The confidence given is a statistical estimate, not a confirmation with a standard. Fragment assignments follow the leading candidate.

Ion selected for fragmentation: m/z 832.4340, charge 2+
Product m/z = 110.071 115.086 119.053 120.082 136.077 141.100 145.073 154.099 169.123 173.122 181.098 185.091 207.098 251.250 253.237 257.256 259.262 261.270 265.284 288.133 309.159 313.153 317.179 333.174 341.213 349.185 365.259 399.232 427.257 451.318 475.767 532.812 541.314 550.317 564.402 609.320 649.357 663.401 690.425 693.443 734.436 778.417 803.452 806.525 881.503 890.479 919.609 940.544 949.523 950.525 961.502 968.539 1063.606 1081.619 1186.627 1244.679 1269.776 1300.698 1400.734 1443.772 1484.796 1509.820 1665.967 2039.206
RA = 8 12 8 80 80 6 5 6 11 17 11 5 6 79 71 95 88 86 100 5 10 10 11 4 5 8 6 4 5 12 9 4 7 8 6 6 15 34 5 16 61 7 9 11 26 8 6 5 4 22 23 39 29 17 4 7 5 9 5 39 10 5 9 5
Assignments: 550.317 b3+ | 663.401 b4+ | 734.436 b5+ | 881.503 b6+ | 968.539 b7+ | 1081.619 b8+ | 1244.679 b9+ | 1443.772 b11+ | 950.525 b7-H2O+ | 1063.606 b8-H2O+ | 940.544 a7+ | 120.082 imm(F) | 136.077 imm(Y)
Call: (tmtpro)-STGLAFSLYQAMA (prob. 99%)
Modifications: a TMTpro tag on the N-terminus; Elemental formula: C69[13C]7H119N15[15N]2O22S; Monoisotopic mass: 1662.8612 Da; Error: -4.6 ppm; Explained intensity: 34%; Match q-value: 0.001; Observed mass: 1662.853 Da; Termini: one end was not made by the enzyme; Order taken from the database: S1-G3, Q10-A11, M12-A13

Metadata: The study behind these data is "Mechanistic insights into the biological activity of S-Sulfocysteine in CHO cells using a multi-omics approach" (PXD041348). Sample from Cricetulus griseus. Sample conditions: run type: fraction series; strain: CHO-K1 GS; material: cells; extract: tryptic peptides, high pH reversed-phase fraction; fraction: fraction 4. The proteins had been digested by trypsin. MS instrument: timsTOF Pro.